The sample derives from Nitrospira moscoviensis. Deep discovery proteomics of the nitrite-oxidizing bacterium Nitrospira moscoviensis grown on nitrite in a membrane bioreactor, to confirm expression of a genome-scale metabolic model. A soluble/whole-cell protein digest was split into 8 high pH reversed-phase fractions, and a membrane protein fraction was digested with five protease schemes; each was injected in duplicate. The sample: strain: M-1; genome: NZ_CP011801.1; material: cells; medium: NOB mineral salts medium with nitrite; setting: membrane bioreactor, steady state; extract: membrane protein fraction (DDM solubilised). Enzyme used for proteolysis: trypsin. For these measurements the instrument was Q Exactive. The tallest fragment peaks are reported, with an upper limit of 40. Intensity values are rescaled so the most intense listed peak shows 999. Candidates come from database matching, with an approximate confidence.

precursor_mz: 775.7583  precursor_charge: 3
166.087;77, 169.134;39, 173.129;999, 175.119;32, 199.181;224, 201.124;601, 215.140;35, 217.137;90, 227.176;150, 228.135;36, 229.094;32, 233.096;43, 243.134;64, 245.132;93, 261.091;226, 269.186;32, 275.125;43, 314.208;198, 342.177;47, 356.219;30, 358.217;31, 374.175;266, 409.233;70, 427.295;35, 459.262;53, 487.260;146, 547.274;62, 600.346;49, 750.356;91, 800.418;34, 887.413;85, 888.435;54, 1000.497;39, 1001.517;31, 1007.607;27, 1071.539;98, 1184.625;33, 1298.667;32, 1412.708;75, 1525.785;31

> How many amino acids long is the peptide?
21 residues long.

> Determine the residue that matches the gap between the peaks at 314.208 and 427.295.
That is a gap of 113.087, so it matches leucine or isoleucine (L/I) (residue mass 113.084).

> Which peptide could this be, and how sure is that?
TVIIMELINNIALHHGGFSVF
Est. probability: 99%

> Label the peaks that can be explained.
- 166.087: y1
- 750.356: y7
- 887.413: y8
- 1000.497: y9
- 1071.539: y10
- 1184.625: y11
- 1298.667: y12
- 1412.708: y13
- 1525.785: y14
- 201.124: b2
- 314.208: b3
- 427.295: b4
- 173.129: a2
- 199.181: int(II-CO)
- 215.140: int(EL-CO)
- 217.137: int(IM-CO)
- 227.176: int(II)
- 228.135: int(IN)
- 229.094: int(NN)
- 233.096: int(ME-CO)
- 243.134: int(EL)
- 245.132: int(IM)
- 261.091: int(ME)
- 275.125: int(HH)
- 342.177: int(INN)
- 356.219: int(ELI)
- 358.217: int(IIM)
- 374.175: int(IME)
- 487.260: int(IIME)

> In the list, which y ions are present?
y1, y7, y8, y9, y10, y11, y12, y13 and y14.